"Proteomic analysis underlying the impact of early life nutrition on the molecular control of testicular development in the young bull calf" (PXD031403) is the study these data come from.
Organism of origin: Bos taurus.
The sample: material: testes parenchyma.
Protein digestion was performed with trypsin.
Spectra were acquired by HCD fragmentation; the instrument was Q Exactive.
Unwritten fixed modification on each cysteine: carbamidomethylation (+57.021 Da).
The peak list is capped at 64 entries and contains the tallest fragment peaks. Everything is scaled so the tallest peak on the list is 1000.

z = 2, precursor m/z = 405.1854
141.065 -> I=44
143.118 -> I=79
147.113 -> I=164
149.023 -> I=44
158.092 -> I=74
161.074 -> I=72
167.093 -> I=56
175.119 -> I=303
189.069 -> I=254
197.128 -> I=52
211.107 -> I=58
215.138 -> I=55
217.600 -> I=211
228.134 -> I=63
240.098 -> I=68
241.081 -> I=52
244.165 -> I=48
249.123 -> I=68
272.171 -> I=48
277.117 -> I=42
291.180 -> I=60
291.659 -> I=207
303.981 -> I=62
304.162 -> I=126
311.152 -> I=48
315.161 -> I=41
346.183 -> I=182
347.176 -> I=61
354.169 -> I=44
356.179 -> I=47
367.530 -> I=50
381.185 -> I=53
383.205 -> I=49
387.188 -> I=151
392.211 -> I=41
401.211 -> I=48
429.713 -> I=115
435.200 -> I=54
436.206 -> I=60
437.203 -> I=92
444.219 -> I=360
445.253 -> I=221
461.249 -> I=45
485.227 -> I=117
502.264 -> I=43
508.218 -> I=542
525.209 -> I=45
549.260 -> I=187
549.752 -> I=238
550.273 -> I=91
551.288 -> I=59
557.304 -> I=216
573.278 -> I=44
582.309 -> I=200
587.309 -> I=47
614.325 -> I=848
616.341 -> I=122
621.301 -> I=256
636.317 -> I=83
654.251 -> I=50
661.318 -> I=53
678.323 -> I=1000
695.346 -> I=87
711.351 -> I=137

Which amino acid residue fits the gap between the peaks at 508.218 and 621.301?
Peak-to-peak difference 113.083; matches leucine or isoleucine (L/I), residue mass 113.084.

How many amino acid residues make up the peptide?
7 residues.

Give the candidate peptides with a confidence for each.
MGLGM[Oxidation]ER
Estimated confidence: 99%

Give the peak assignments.
158.092 → y1-NH3
161.074 → a2
175.119 → y1
189.069 → b2
304.162 → y2
311.152 → y5²⁺
444.219 → y4-CH4SO
508.218 → y4
557.304 → y5-CH4SO
614.325 → y6-CH4SO
621.301 → y5
678.323 → y6
Another precursor seems to contribute: VQEFEHVNGR (3+, m/z 405.54): b2 228.134, y3 346.183, y4 445.253, y5 582.309, y6 711.351